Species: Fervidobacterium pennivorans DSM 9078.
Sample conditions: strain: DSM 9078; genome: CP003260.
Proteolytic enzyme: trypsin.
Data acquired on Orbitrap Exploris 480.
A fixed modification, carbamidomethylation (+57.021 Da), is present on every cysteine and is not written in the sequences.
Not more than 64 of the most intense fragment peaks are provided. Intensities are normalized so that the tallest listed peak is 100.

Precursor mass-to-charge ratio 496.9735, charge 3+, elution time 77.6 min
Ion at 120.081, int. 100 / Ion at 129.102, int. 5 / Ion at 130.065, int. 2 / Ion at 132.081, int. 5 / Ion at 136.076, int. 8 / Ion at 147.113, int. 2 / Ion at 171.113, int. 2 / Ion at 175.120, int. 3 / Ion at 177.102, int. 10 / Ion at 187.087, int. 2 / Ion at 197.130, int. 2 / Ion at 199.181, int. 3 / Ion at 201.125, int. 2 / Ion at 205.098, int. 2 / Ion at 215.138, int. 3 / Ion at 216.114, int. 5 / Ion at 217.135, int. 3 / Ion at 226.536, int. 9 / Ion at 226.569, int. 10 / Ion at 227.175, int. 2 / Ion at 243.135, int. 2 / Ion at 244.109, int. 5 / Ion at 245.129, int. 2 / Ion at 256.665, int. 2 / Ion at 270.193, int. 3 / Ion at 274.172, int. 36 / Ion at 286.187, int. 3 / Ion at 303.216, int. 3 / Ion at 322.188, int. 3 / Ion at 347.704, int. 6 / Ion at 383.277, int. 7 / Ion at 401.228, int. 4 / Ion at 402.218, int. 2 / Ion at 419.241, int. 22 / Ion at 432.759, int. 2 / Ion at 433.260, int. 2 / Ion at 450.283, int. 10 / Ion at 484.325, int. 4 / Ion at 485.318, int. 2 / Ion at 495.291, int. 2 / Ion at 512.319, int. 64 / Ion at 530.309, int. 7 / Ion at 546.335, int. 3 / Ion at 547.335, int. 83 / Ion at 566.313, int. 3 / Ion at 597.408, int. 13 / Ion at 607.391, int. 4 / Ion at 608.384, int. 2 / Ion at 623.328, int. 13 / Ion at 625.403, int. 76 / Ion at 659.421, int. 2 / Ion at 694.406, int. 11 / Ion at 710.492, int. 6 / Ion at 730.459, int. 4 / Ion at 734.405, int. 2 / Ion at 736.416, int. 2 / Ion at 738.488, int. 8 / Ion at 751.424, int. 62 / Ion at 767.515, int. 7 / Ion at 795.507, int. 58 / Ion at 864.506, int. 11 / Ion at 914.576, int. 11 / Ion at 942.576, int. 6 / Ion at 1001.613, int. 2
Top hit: RLLELLGFPFRK
Probability: 0.99
PTMs: none | Calculated monoisotopic mass: 1487.8977 Da | Intensity explained: 84% | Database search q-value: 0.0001 | Protein match: Large ribosomal subunit protein uL5 (rplE, H9UD85)
Identified fragments:
m/z 120.081: Imm-F
m/z 547.335: y4
m/z 625.403: b5
m/z 512.319: b4
m/z 751.424: y6
m/z 795.507: b7
m/z 274.172: y4++
m/z 597.408: a5
m/z 694.406: y5
m/z 864.506: y7
m/z 450.283: y3
m/z 177.102: internal GF-CO
m/z 738.488: b6
m/z 383.277: b3
m/z 530.309: y4-NH3
m/z 767.515: a7
m/z 710.492: a6
m/z 942.576: b8
m/z 347.704: y5++
m/z 129.102: y1-H2O
m/z 401.228: internal PFR
m/z 484.325: a4
m/z 607.391: b5-H2O
m/z 286.187: y2-NH3
m/z 270.193: b2
m/z 199.181: internal LL-CO
m/z 215.138: internal LE-CO
m/z 303.216: y2
m/z 217.135: y3-NH3++
m/z 734.405: y6-NH3
m/z 433.260: y3-NH3
m/z 171.113: internal LG
m/z 227.175: internal LL
m/z 256.665: b4++
m/z 147.113: y1
m/z 243.135: internal LE
m/z 432.759: y7++
m/z 205.098: internal GF
m/z 495.291: b4-NH3
m/z 245.129: internal FP
Probable co-eluting peptide: GWELSAIAIVSGRK (3+, m/z 496.28): b2 244.109, y5 546.335, y6 659.421, y7 730.459, y9 914.576, y10 1001.613